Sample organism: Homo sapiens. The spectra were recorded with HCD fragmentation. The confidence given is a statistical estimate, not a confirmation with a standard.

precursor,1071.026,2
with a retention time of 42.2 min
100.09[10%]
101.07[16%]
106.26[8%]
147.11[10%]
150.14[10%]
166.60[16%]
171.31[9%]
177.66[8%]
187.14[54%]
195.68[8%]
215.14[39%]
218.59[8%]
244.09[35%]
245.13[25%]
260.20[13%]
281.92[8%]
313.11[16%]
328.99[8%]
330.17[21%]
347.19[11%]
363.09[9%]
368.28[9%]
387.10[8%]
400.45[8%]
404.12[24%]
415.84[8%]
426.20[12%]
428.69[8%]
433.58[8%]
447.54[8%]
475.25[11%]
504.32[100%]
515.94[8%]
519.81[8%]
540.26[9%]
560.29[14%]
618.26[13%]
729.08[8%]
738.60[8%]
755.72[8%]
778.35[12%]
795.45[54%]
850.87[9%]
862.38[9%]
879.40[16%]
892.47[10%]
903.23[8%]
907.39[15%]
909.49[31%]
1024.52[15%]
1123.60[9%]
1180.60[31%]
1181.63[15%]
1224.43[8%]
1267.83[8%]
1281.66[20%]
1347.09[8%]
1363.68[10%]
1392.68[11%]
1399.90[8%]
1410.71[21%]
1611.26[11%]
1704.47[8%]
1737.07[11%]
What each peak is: y4 (504.32), a2 (187.14), y7 (795.45), b2 (215.14), internal DQ (244.09), y8 (909.49), y11 (1180.60), internal PF (245.13), internal DQC[Carbamidomethyl] (404.12), y13 (1410.71), b3 (330.17), y12 (1281.66), Imm-Q (101.07), y9 (1024.52), b5 (618.26), y2 (260.20), internal VDNP (426.20), y13-18 (1392.68), y1 (147.11), y8-17 (892.47)
Possible identities:
1) TLDQC[Carbamidomethyl]IQ[Deamidated]TGVDNPGHPFIK 0.99
Mods: carbamidomethylation on C5 and deamidation on Q7 | Theoretical neutral mass: 2140.0259 Da | Explained intensity: 56% | Cleavages seen: 12 of 18 | Neutral mass: 2140.037 Da